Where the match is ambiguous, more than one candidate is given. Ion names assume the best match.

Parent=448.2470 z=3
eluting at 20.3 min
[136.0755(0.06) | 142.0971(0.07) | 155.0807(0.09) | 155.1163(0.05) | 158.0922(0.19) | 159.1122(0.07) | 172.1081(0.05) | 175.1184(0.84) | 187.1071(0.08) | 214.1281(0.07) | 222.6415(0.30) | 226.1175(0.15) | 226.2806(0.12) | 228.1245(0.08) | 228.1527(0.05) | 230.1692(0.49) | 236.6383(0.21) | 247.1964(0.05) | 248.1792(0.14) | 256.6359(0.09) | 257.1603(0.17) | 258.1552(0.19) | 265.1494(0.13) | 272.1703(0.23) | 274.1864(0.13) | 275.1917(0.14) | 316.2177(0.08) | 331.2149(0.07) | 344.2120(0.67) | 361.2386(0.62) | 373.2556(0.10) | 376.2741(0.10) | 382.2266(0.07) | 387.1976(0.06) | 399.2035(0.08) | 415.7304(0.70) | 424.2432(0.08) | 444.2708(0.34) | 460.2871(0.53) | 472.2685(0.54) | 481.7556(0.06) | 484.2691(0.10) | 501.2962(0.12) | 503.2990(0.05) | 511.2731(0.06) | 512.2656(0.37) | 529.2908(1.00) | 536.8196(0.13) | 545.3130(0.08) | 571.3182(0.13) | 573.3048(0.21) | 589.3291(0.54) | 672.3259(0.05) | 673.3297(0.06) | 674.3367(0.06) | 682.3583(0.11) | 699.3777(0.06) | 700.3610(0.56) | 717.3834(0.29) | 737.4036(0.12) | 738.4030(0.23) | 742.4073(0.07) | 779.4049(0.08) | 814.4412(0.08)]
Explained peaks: y1 (175.1184), y2 (274.1864), y3 (373.2556), y4 (460.2871), y5 (589.3291), y6 (717.3834), y7 (814.4412), b1 (344.2120), b2 (472.2685), b3 (529.2908), y1-NH3 (158.0922), y2-NH3 (257.1603), y5-H2O (571.3182), y6-H2O (699.3777), y6-NH3 (700.3610), b3-NH3 (512.2656), a1 (316.2177), a2 (444.2708), a3 (501.2962), internal-GP (155.0807), internal-SV-CO (159.1122), internal-SV (187.1071), internal-PQ (226.1175), cleaved tag (230.1692)
Peptide call: (tmt)-NQGPQESVVR
Assignment confidence: 99%
Could also be: none found
Elemental formula: C53[13C]4H96N17[15N]O19 | Calculated mass: 1341.7204 Da | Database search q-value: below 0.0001 | Protein: Periplakin (PPL, O60437) | Residues: 925-934 | Taxon: Homo sapiens | Measured neutral mass: 1341.719 Da | Residues the ladder does not order: none

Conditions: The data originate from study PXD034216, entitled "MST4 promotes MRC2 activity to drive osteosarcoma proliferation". The sample was taken from Homo sapiens. Experimental condition: strain: SaOS-2; material: osteosarcoma cells; tmt mix: MST4 overexpression and empty vector control, three replicates each. Enzyme used for proteolysis: trypsin. Measured on Orbitrap Fusion (HCD).